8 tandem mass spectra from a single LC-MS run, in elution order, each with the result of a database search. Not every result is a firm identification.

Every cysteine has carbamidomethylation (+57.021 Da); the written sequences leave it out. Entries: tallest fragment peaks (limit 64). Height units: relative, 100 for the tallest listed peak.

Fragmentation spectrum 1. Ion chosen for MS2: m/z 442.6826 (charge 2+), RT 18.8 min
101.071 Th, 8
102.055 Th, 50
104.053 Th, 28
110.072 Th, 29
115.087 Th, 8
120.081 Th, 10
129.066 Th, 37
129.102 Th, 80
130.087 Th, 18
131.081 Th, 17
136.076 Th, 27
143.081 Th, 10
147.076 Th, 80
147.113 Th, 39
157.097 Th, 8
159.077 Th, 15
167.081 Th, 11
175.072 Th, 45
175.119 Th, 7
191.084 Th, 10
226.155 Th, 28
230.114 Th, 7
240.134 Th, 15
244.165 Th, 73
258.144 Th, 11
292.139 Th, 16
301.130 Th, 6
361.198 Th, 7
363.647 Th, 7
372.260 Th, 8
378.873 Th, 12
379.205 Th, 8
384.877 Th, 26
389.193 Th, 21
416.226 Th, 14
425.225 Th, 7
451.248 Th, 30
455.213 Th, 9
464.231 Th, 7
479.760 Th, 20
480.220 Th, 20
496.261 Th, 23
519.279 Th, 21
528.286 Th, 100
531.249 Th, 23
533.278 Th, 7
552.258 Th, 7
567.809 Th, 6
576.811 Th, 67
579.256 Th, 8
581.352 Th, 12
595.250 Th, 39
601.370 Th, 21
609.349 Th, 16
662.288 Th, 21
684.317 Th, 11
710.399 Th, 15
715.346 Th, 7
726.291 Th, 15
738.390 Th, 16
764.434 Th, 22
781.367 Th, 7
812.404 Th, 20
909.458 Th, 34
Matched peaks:
175.119	y1 +R
480.220	y4 +GTM(+15.99)
595.250	y5 +D
726.291	y6 +M
363.647	y6^2
159.077	b2 +AS
416.226	y4-CH4SO
531.249	y5-CH4SO
662.288	y6-CH4SO
131.081	a2
104.053	imm M
Candidates: {"ASMDGTM(+15.99)R": "fair", "ASM(+15.99)DGTMR": "speculative"}
Localization is not certain.
Protein's organism: Mus musculus

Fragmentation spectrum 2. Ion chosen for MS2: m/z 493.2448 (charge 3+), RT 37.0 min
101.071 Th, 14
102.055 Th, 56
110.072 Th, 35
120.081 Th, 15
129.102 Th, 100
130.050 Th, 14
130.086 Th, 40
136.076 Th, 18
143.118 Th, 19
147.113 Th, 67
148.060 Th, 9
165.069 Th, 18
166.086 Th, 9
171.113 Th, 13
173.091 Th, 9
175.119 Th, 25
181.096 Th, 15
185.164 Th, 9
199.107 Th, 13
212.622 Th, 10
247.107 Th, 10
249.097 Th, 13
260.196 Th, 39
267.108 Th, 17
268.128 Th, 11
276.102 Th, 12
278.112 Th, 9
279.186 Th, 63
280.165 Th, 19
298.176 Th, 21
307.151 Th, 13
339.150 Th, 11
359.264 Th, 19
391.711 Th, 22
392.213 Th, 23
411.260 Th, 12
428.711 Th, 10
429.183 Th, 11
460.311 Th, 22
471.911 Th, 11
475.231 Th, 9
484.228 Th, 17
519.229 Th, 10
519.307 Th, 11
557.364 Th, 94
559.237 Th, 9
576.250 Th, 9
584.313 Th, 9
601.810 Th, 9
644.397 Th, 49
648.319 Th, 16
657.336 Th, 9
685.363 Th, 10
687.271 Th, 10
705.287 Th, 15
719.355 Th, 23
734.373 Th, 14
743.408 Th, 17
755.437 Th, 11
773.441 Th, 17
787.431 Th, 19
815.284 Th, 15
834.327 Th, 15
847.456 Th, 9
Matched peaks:
147.113	y1 +K
260.196	y2 +L
359.264	y3 +V
460.311	y4 +T
557.364	y5 +P
279.186	y5^2
644.397	y6 +S
773.441	y7 +E
601.810	y11^2
276.102	b2 +M(+15.99)Q
519.229	b4 +KD
576.250	b5 +G
705.287	b6 +E
834.327	b7 +E
129.102	y1-H2O
130.086	y1-NH3
755.437	y7-H2O
657.336	y12-NH3^2
687.271	b6-H2O
471.911	precursor-CH4SO^3
280.165	internal PTV-H2O
298.176	internal PTV
411.260	internal PTVL
101.071	imm Q
102.055	imm E
Candidates: {"M(+15.99)QKDGEESPTVLK": "firm"}
Molecular formula: C61H104N16O24S | Intensity explained: 57% | Protein's organism: Mus musculus

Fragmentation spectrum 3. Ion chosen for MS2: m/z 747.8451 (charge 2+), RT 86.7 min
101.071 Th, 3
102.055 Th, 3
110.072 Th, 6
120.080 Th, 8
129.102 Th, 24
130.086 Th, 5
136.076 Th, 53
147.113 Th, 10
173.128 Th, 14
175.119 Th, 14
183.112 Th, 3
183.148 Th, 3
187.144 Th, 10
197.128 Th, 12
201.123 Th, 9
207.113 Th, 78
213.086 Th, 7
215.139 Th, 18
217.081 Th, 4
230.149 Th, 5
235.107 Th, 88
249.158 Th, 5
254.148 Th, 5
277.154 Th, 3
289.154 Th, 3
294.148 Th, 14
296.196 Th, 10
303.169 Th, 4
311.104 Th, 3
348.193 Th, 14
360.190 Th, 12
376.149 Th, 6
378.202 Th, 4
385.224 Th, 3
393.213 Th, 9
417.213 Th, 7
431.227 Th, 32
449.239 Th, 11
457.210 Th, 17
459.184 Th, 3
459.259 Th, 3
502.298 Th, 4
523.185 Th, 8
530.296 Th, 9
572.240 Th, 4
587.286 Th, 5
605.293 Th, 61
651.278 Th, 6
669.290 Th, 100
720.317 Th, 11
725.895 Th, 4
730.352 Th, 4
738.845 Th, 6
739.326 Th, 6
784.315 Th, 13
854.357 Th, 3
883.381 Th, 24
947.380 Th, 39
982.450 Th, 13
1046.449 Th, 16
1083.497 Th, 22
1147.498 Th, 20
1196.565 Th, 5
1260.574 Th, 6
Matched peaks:
147.113	y1 +K
294.148	y2 +M(+15.99)
457.210	y3 +Y
572.240	y4 +D
669.290	y5 +P
784.315	y6 +D
947.380	y7 +Y
1046.449	y8 +V
1147.498	y9 +T
1260.574	y10 +L
235.107	b2 +AY
348.193	b3 +L
449.239	b4 +T
129.102	y1-H2O
130.086	y1-NH3
230.149	y2-CH4SO
393.213	y3-CH4SO
605.293	y5-CH4SO
651.278	y5-H2O
720.317	y6-CH4SO
883.381	y7-CH4SO
982.450	y8-CH4SO
1083.497	y9-CH4SO
431.227	b4-H2O
530.296	b5-H2O
207.113	a2
738.845	precursor-H2O^2
739.326	precursor-NH3^2
173.128	internal TV-CO
183.112	internal TV-H2O
187.144	internal LT-CO
197.128	internal LT-H2O
201.123	internal TV
213.086	internal DP
215.139	internal LT
249.158	internal YL-CO
277.154	internal YL
311.104	internal YM(+15.99)
360.190	internal YLT-H2O
376.149	internal YDP
378.202	internal YLT
523.185	internal PDYM(+15.99)
136.076	imm Y
Candidates: {"AYLTVYDPDYM(+15.99)K": "firm"}
Molecular formula: C69H99N13O22S | Intensity explained: 89%

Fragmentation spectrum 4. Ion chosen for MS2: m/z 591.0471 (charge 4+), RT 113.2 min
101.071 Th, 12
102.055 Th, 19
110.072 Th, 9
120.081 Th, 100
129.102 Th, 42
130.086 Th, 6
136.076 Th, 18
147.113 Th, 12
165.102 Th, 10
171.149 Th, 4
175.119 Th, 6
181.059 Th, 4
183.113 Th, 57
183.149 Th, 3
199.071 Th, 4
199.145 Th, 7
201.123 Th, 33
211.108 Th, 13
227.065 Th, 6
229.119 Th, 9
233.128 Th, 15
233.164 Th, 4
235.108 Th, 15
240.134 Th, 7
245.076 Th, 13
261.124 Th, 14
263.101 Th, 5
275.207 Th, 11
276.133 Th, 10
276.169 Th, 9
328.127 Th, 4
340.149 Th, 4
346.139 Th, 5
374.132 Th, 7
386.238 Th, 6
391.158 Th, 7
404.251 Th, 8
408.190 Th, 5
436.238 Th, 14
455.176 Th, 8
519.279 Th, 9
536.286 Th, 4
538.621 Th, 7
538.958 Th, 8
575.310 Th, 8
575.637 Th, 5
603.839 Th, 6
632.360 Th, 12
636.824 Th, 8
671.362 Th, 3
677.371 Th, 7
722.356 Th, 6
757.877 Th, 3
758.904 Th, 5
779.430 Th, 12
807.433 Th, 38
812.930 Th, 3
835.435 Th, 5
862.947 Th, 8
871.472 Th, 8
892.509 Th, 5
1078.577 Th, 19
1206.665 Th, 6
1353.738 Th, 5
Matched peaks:
147.113	y1 +K
275.207	y2 +K
404.251	y3 +E
519.279	y4 +D
632.360	y5 +L
779.430	y6 +F
892.509	y7 +I
1078.577	y9 +GE
1206.665	y10 +K
603.839	y10^2
1353.738	y11 +F
677.371	y11^2
758.904	y12^2 +Y
807.433	y13^2 +P
538.621	y13^3
871.472	y14^2 +Q
229.119	b2 +EV
129.102	y1-H2O
130.086	y1-NH3
386.238	y3-H2O
862.947	y14-NH3^2
211.108	b2-H2O
340.149	b3-H2O
455.176	b4-H2O
102.055	a1
201.123	a2
227.065	internal ED-H2O
233.128	internal PY-CO
235.108	internal DF-CO
245.076	internal ED
261.124	internal PY
263.101	internal DF
276.133	internal FQ
276.169	internal FK
391.158	internal DFQ
408.190	internal PYF
536.286	internal PYFK
101.071	imm Q
120.081	imm F
136.076	imm Y
538.958	y13^3 13C
Candidates: {"EVEDFQPYFKGEIFLDEKK": "firm"}
Molecular formula: C111H161N23O34 | Intensity explained: 75% | Protein's organism: Mus musculus

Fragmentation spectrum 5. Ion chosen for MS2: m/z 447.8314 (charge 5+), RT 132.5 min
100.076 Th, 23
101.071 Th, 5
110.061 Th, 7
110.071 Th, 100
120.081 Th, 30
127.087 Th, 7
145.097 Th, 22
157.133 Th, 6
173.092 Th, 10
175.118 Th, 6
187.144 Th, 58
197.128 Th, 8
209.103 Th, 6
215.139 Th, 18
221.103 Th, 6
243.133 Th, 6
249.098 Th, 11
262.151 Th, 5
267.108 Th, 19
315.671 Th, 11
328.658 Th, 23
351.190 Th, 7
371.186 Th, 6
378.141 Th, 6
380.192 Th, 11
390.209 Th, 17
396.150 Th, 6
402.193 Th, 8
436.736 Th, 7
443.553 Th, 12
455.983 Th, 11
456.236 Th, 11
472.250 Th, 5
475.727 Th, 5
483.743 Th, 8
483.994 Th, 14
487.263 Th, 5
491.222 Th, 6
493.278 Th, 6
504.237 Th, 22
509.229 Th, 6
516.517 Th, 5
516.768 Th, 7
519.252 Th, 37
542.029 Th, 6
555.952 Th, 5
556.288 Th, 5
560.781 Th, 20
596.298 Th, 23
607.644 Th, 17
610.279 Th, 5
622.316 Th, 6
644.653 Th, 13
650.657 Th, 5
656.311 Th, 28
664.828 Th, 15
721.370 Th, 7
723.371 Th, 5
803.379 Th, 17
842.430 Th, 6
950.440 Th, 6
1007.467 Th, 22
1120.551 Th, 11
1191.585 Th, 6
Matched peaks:
175.118	y1 +R
262.151	y2 +S
390.209	y3 +Q
519.252	y4 +E
656.311	y5 +H
328.658	y5^2
803.379	y6 +F
402.193	y6^2
950.440	y7 +F
475.727	y7^2
1007.467	y8 +G
504.237	y8^2
1120.551	y9 +L
560.781	y9^2
1191.585	y10 +A
596.298	y10^2
664.828	y11^2 +H
443.553	y11^3
721.370	y12^2 +L
842.430	y14^2 +EI
607.644	y15^3 +H
650.657	y16^3 +E
173.092	b2 +AT
145.097	a2
187.144	internal TI-CO
197.128	internal TI-H2O
209.103	internal HA
215.139	internal TI
243.133	internal IE
249.098	internal EH-H2O
267.108	internal EH
378.141	internal EHE-H2O
380.192	internal IEH
396.150	internal EHE
493.278	internal HEIL
101.071	imm Q
110.071	imm H
120.081	imm F
Candidates: {"ATIEHEILHALGFFHEQSR": "firm"}
Molecular formula: C101H151N29O29 | Intensity explained: 76% | Protein's organism: Mus musculus

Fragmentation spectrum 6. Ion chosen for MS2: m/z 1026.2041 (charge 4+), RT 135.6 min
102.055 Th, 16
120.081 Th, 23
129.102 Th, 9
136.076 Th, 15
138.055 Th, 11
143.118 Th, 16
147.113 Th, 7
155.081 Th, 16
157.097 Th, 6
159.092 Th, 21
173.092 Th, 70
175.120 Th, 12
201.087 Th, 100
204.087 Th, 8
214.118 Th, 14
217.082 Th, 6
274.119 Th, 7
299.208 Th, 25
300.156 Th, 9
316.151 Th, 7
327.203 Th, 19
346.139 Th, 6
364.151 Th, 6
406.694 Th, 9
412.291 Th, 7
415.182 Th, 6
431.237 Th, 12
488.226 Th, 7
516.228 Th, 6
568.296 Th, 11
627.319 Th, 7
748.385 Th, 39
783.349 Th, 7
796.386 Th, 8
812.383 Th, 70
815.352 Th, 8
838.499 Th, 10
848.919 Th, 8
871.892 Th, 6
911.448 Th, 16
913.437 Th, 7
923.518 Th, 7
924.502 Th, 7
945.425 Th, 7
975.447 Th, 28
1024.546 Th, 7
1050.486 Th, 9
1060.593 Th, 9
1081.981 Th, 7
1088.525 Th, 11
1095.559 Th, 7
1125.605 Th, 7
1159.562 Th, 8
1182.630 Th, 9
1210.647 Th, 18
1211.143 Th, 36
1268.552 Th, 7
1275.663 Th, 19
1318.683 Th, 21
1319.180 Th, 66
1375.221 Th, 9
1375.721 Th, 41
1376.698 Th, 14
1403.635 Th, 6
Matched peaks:
175.120	y1 +R
431.237	y3 +QQ
568.296	y4 +H
812.383	y6 +PM(+15.99)
406.694	y6^2
975.447	y7 +Y
488.226	y7^2
1088.525	y8 +L
1159.562	y9 +A
815.352	y12^2 +YCM(+15.99)
871.892	y13^2 +L
945.425	y14^2 +F
1081.981	y16^2 +SW
201.087	b2 +AE
300.156	b3 +V
415.182	b4 +D
516.228	b5 +T
748.385	y6-CH4SO
911.448	y7-CH4SO
783.349	y12-CH4SO^2
173.092	a2
217.082	internal DT
274.119	internal SW
316.151	internal VDT
346.139	internal DTF-H2O
364.151	internal DTF
102.055	imm E
120.081	imm F
136.076	imm Y
159.092	imm W
Candidates: {"AEVDTFMFEGHDTTTSGISWFLYCM(+15.99)ALYPM(+15.99)HQQR": "good"}
Molecular formula: C182H261N45O56S4 | Intensity explained: 54% | Protein's organism: Mus musculus

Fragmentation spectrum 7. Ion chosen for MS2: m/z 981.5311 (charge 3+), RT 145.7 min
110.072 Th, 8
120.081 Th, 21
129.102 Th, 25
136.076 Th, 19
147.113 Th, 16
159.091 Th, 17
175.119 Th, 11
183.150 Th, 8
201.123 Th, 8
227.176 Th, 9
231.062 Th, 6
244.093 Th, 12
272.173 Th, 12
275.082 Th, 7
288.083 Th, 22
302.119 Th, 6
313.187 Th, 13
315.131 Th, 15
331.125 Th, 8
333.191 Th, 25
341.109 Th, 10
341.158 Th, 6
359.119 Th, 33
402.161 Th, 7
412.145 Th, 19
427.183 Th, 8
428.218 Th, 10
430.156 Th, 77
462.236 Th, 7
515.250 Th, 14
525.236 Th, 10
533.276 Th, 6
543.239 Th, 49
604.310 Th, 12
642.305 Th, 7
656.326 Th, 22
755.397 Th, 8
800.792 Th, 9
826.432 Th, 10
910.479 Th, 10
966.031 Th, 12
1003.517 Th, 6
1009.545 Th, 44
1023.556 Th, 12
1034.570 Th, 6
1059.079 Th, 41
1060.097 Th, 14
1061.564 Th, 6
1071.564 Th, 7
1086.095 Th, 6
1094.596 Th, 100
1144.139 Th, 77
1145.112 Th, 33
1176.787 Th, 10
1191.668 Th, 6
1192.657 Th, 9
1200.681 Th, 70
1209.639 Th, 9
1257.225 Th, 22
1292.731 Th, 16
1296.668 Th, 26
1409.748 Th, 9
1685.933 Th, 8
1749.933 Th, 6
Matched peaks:
147.113	y1 +K
333.191	y2 +W
462.236	y3 +E
533.276	y4 +A
604.310	y5 +A
1061.564	y10
966.031	y17^2
1009.545	y18^2 +S
1059.079	y19^2 +V
1094.596	y20^2 +A
1144.139	y21^2 +V
1200.681	y22^2 +L
1257.225	y23^2 +I
1292.731	y24^2 +A
231.062	b2 +DD
288.083	b3 +G
359.119	b4 +A
430.156	b5 +A
543.239	b6 +I
656.326	b7 +L
755.397	b8 +V
826.432	b9 +A
129.102	y1-H2O
1086.095	y20-NH3^2
1191.668	y22-H2O^2
341.109	b4-H2O
412.145	b5-H2O
525.236	b6-H2O
331.125	a4
402.161	a5
515.250	a6
201.123	internal VT
227.176	internal IL
244.093	internal DGA
313.187	internal GAAI
315.131	internal DGAA
159.091	imm W
Candidates: {"DDGAAILVAVSNMVQKIRVTTGVAAEWK": "firm"}
Molecular formula: C129H216N36O40S | Intensity explained: 74% | Protein's organism: Mus musculus

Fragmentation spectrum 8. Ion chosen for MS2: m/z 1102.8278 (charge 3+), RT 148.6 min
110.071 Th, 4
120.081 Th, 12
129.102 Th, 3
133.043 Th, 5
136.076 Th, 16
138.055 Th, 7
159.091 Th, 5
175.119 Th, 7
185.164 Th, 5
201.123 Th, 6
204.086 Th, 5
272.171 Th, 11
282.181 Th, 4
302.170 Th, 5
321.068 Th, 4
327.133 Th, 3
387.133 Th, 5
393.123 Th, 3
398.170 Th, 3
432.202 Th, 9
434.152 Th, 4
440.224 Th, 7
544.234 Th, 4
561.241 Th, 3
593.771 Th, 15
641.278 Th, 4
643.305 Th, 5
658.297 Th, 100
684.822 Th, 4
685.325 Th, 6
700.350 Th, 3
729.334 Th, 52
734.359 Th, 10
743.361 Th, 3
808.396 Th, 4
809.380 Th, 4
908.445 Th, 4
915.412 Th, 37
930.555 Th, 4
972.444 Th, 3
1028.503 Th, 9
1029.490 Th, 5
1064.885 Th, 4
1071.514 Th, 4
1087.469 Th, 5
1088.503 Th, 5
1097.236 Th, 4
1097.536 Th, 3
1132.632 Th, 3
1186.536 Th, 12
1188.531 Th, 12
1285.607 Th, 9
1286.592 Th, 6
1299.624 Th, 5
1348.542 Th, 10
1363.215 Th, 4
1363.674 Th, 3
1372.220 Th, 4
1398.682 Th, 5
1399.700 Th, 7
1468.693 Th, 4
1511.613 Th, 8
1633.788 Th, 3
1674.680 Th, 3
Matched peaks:
175.119	y1 +R
272.171	y2 +P
432.202	y3 +C
561.241	y4 +E
658.297	y5 +P
729.334	y6 +A
915.412	y7 +W
1028.503	y8 +L
1188.531	y9 +C
1348.542	y10 +C
1511.613	y11 +Y
1674.680	y12 +Y
908.445	b8
1071.514	b9 +Y
1186.536	b10 +D
593.771	b10^2
1285.607	b11 +V
643.305	b11^2
1398.682	b12 +I
743.361	b13^2 +S
641.278	y5-NH3
734.359	b13-H2O^2
201.123	internal IS
321.068	internal CC
327.133	internal YY
387.133	internal PEC
398.170	internal SFY
434.152	internal CCL
110.071	imm H
120.081	imm F
133.043	imm C(cam)
136.076	imm Y
159.091	imm W
Candidates: {"VPGMSHWLYDVISFYYCCLWAPECPR": "firm"}
Molecular formula: C153H212N36O39S4 | Intensity explained: 74% | Protein's organism: Mus musculus

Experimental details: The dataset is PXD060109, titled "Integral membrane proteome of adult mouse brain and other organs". This one is from Mus musculus. Conditions of this sample: genotype: wild type; material: kidney; extract: integral membrane fraction (carbonate-extracted); time: adult. The digestion used trypsin.